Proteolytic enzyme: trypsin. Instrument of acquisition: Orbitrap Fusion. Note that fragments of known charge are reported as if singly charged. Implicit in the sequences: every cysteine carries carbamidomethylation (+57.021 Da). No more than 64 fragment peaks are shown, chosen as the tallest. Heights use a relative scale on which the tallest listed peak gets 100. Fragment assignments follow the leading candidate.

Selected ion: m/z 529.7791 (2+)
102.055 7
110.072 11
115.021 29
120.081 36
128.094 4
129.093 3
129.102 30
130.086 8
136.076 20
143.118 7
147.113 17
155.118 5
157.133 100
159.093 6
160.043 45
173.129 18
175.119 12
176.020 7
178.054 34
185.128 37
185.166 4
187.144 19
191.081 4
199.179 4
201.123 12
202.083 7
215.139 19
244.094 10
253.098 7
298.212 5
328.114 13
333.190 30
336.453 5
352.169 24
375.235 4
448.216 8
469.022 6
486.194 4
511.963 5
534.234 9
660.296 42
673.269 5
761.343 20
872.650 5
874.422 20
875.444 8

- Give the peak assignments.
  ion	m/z
a2+	157.13
y5+	660.30
b2+	185.13
y2+	333.19
y1-H2O+	129.10
y6+	761.34
y7+	874.42
y1+	147.11
internal PDD	328.11
y3+	448.22
y1-NH3+	130.09
immonium W	159.09
b3+	298.21

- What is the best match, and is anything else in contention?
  {"AILTPDDWK": "secure"}

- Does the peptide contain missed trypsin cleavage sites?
  No, none.

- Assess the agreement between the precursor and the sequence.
  With a calculated m/z of 529.7795, the error comes to -0.7 ppm.